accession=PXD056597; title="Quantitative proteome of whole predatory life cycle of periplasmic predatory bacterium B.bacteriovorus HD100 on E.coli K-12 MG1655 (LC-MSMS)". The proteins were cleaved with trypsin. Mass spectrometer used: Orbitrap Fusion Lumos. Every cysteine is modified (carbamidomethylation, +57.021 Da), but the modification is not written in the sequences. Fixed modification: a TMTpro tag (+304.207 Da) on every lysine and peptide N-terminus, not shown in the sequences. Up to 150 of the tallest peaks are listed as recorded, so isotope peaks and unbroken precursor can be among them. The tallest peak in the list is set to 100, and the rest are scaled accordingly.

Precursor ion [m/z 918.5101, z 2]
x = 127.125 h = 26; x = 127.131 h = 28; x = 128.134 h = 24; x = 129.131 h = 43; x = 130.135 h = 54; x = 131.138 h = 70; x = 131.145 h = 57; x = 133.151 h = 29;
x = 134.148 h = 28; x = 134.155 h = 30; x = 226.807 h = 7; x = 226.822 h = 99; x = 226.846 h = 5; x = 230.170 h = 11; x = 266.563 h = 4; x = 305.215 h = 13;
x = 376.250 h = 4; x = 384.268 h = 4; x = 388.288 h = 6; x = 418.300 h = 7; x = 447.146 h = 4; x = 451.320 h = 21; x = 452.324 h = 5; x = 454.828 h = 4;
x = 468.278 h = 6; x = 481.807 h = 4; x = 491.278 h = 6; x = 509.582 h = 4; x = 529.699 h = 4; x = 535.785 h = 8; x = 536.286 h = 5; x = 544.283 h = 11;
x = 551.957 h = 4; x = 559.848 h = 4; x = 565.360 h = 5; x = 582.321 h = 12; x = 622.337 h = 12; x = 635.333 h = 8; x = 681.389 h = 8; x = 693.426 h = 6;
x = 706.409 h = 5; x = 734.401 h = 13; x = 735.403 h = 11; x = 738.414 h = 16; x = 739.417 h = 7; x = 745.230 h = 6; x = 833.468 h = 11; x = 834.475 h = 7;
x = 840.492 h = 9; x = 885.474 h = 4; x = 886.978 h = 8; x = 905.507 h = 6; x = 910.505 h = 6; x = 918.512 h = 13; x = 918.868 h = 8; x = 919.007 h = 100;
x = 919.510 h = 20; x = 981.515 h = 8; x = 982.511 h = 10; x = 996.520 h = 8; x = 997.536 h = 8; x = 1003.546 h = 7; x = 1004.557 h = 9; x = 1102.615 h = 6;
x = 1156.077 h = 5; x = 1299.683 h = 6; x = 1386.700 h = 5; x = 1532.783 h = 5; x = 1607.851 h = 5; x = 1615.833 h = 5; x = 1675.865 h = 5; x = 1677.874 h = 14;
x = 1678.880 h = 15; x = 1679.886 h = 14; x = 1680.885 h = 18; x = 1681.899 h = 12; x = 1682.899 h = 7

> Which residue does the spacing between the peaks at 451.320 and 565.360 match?
Delta = 114.040; match: asparagine (N) (residue mass 114.043).

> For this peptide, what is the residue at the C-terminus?
K, that is, lysine.

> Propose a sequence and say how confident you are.
ADGSVVYFQNK (almost certain, 99%)

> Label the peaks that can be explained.
451.32  y1
565.36  y2
693.43  y3
840.49  y4
1003.55  y5
1102.62  y6
376.25  b1
491.28  b2
635.33  b4
734.40  b5
833.47  b6
996.52  b7
706.41  a5
918.51  prec++
305.22  whole tag
127.13  tag reporter
127.13  tag reporter
128.13  tag reporter
129.13  tag reporter
130.14  tag reporter
131.14  tag reporter
131.15  tag reporter
133.15  tag reporter
134.15  tag reporter
134.16  tag reporter
452.32  y1 iso1
735.40  b5 iso1
834.48  b6 iso1